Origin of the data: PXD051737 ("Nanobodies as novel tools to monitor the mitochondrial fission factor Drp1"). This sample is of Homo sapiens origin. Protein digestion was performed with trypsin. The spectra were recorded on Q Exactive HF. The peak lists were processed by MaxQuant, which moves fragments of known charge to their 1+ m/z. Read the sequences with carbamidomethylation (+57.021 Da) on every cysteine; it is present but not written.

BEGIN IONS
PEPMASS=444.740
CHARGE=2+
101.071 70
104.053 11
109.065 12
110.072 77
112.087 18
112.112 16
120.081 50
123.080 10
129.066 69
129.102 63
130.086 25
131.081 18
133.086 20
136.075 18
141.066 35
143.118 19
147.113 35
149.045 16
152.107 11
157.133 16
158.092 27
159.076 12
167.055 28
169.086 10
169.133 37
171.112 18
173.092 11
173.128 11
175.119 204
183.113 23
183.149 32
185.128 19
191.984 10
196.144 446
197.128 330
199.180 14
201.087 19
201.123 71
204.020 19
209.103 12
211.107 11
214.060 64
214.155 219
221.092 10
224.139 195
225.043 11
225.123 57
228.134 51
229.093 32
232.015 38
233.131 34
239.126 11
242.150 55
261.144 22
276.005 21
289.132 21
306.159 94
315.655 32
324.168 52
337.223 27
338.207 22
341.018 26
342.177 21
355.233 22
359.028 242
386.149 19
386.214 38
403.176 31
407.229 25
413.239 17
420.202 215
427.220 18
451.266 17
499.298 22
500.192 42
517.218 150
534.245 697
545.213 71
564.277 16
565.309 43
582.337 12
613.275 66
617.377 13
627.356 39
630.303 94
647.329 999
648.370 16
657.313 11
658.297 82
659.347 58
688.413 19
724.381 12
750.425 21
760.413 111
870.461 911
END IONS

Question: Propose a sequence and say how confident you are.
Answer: QLLNNMR
How sure: secure, 99%

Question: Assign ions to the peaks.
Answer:
  175.12 y1
  306.16 y2
  420.20 y3
  534.25 y4
  647.33 y5
  324.17 y5^2
  760.41 y6
  242.15 b2
  355.23 b3
  158.09 y1-NH3
  289.13 y2-NH3
  403.18 y3-NH3
  517.22 y4-NH3
  630.30 y5-NH3
  315.66 y5-NH3^2
  224.14 b2-H2O
  225.12 b2-NH3
  337.22 b3-H2O
  338.21 b3-NH3
  451.27 b4-H2O
  565.31 b5-H2O
  101.07 a1
  214.16 a2
  228.13 int. LN
  229.09 int. NN
  342.18 int. LNN
  104.05 immonium M
  112.09 immonium R-NH3

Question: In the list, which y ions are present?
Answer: y1, y2, y3, y4, y5 and y6.

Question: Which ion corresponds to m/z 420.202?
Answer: The annotation at m/z 420.202 is y3, which stands for the last 3 residues (NMR), charge 1+.

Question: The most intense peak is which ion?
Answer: m/z 647.329: y5, the last 5 residues (LNNMR), charge 1+.

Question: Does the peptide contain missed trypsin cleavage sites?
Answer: No missed cleavages.